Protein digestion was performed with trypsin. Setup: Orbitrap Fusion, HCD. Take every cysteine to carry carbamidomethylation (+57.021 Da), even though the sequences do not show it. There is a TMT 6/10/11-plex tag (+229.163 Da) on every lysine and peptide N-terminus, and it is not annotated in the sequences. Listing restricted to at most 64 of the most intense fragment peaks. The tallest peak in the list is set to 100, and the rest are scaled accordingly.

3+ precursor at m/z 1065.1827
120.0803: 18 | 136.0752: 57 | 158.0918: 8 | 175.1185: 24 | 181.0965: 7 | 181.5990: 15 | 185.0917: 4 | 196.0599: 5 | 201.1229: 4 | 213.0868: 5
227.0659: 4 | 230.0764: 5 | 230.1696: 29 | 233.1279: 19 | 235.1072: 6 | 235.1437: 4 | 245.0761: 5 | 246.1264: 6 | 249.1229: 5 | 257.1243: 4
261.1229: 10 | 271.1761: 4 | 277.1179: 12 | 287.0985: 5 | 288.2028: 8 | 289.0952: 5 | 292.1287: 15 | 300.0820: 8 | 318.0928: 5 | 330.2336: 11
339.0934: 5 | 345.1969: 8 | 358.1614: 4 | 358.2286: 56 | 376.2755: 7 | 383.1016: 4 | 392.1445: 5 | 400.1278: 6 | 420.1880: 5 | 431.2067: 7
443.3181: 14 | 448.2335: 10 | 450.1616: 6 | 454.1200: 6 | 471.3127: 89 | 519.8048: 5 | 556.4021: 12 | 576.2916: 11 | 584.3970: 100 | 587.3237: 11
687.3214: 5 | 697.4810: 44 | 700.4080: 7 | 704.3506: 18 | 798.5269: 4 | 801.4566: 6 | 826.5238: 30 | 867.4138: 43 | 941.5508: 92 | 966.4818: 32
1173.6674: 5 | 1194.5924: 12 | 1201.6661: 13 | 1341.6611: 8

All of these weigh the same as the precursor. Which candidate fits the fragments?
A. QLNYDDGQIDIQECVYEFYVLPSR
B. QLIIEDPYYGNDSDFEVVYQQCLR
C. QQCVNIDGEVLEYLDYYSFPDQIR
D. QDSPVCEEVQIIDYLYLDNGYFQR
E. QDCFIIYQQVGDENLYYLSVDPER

(B)
Counting the matched b and y ions gives 3 for A, 16 for B, 3 for C, 2 for D and 2 for E.

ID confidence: very high, 99%
Assignments: 175.12 y1+; 288.20 y2+; 448.23 y3+; 576.29 y4+; 704.35 y5+; 867.41 y6+; 966.48 y7+; 1194.59 y9+; 1341.66 y10+; 358.23 b1+; 471.31 b2+; 584.40 b3+; 697.48 b4+; 826.52 b5+; 941.55 b6+; 1201.67 b8+; 158.09 y1-NH3+; 271.18 y2-NH3+; 431.21 y3-NH3+; 687.32 y5-NH3+; 330.23 a1+; 443.32 a2+; 556.40 a3+; 798.53 a5+; 1173.67 a8+; 185.09 internal DP-CO; 213.09 internal DP; 227.07 internal ED-H2O; 230.08 internal ND; 233.13 internal PY-CO; 245.08 internal ED; 249.12 internal FE-CO; 257.12 internal QQ; 261.12 internal PY; 277.12 internal FE; 287.10 internal GND; 289.10 internal QC; 292.13 internal YQ; 300.08 internal DSD-H2O; 318.09 internal DSD; 358.16 internal IED; 392.14 internal DFE; 420.19 internal YQQ; 450.16 internal YGND; 120.08 imm(F); 136.08 imm(Y); 230.17 whole tag